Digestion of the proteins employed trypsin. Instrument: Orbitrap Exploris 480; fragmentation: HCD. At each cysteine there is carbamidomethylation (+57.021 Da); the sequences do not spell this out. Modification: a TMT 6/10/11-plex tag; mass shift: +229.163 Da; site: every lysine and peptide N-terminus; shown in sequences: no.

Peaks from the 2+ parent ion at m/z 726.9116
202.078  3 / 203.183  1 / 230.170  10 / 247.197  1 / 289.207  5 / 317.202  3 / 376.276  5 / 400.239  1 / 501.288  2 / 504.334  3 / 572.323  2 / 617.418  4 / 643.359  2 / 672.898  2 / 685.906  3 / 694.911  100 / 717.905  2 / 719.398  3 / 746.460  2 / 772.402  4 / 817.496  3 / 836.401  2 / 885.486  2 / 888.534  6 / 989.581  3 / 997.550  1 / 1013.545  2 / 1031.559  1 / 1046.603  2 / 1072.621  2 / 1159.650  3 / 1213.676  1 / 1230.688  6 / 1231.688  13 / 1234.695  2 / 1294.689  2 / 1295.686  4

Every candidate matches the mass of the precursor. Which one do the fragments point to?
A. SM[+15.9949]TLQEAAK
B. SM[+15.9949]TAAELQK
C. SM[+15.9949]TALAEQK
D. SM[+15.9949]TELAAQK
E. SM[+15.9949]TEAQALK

Option B, SM[+15.9949]TAAELQK. Matched b and y ions: 4 for A, 9 for B, 6 for C, 5 for D and 4 for E.

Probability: 99%
Identified fragments: intact tag (230.17), a1 (289.21), b1 (317.20), y1 (376.28), b2-CH4SO (400.24), b3-CH4SO (501.29), y2 (504.33), b4-CH4SO (572.32), y3 (617.42), b5-CH4SO (643.36), precursor-CH4SO 2+ (694.91), precursor-H2O 2+ (717.91), y4 (746.46), b6-CH4SO (772.40), y5 (817.50), b6 (836.40), b7-CH4SO (885.49), y6 (888.53), y7 (989.58), b8-CH4SO (1013.55), y8-CH4SO (1072.62)